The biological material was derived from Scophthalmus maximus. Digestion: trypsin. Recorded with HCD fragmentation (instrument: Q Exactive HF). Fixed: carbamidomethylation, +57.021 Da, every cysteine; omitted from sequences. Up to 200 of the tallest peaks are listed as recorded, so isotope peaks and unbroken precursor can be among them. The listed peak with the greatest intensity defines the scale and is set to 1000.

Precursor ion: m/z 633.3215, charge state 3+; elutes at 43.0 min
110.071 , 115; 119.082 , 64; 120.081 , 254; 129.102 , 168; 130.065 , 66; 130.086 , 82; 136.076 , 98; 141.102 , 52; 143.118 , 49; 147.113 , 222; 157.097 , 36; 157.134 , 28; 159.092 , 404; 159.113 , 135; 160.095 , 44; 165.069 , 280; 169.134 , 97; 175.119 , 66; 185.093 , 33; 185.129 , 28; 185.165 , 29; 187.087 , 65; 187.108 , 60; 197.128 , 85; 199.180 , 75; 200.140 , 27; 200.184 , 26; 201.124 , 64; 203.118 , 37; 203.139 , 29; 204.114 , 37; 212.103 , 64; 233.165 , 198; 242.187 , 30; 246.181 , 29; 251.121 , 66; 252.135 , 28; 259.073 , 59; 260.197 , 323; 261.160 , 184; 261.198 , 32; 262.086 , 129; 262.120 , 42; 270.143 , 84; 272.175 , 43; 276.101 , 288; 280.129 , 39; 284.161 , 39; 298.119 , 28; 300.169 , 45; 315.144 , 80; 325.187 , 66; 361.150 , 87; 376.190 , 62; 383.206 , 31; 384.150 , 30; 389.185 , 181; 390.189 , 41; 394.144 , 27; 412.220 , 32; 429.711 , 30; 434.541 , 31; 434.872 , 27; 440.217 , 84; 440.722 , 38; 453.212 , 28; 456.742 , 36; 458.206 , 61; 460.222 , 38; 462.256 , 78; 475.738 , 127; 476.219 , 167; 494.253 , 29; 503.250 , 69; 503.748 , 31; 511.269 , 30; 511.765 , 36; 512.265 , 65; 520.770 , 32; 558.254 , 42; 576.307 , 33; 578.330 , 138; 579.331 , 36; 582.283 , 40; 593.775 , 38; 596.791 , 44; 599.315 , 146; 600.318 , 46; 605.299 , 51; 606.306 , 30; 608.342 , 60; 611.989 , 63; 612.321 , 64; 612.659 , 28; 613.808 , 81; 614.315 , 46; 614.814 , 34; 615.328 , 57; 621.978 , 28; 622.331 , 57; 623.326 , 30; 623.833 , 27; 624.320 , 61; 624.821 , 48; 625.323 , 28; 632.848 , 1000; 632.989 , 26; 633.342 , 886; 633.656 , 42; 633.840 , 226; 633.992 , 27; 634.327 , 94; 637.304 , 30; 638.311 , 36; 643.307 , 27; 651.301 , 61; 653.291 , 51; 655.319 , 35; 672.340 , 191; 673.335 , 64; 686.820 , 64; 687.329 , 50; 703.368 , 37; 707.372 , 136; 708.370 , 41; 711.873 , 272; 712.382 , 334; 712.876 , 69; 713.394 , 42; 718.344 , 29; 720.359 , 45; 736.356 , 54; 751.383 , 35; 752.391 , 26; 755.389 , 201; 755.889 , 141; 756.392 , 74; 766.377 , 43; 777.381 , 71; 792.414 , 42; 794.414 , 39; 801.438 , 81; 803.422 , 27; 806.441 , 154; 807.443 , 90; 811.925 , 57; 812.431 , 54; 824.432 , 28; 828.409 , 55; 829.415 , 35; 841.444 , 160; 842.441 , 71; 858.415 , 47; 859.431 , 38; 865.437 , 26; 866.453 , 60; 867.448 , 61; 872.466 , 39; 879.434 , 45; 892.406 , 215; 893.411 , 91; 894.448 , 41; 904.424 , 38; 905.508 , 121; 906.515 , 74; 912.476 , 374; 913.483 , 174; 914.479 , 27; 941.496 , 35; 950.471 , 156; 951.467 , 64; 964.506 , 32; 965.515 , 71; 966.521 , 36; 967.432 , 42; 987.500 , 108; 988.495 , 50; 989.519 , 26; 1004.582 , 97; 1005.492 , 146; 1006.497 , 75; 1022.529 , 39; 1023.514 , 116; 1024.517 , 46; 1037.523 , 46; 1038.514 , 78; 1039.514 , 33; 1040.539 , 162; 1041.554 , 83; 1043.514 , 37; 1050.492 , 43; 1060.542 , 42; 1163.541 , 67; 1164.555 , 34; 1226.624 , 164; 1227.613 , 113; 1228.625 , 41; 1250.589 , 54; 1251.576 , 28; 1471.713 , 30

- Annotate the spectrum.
  147.113 [y1] | 260.197 [y2] | 462.256 [y4] | 599.315 [y5] | 841.444 [y7] | 912.476 [y8] | 456.742 [y8²⁺] | 1040.539 [y9] | 520.770 [y9²⁺] | 1226.624 [y10] | 613.808 [y10²⁺] | 711.873 [y12²⁺] | 755.389 [y13²⁺] | 811.925 [y14²⁺] | 276.101 [b2] | 389.185 [b3] | 476.219 [b4] | 672.340 [b6] | 858.415 [b7] | 129.102 [y1-H2O] | 130.086 [y1-NH3] | 242.187 [y2-H2O] | 582.283 [y5-NH3] | 412.220 [y7-H2O²⁺] | 1022.529 [y9-H2O] | 1023.514 [y9-NH3] | 511.765 [y9-H2O²⁺] | 512.265 [y9-NH3²⁺] | 605.299 [y10-NH3²⁺] | 703.368 [y12-NH3²⁺] | 803.422 [y14-NH3²⁺] | 867.448 [y15-NH3²⁺] | 212.103 [b2-CH4SO] | 259.073 [b2-NH3] | 325.187 [b3-CH4SO] | 458.206 [b4-H2O] | 608.342 [b6-CH4SO] | 655.319 [b6-NH3] | 794.414 [b7-CH4SO] | 611.989 [p-CH4SO³⁺] | 284.161 [internal SPV] | 383.206 [internal PVW] | 453.212 [internal LHSD] | 511.269 [internal PVWQ] | 110.071 [imm. H] | 159.092 [imm. W] | 160.095 [imm. W iso1] | 261.198 [y2 iso1] | 390.189 [b3 iso1] | 600.318 [y5 iso1] | 612.321 [p-CH4SO³⁺ iso1] | 612.659 [p-CH4SO³⁺ iso2] | 614.315 [y10²⁺ iso1] | 614.814 [y10²⁺ iso2] | 755.889 [y13²⁺ iso1] | 756.392 [y13²⁺ iso2] | 812.431 [y14²⁺ iso1] | 842.441 [y7 iso1] | 913.483 [y8 iso1] | 914.479 [y8 iso2] | 1024.517 [y9-NH3 iso1]

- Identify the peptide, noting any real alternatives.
  1) M[Oxidation]QLSPVWQAELHSDLK, probability 0.99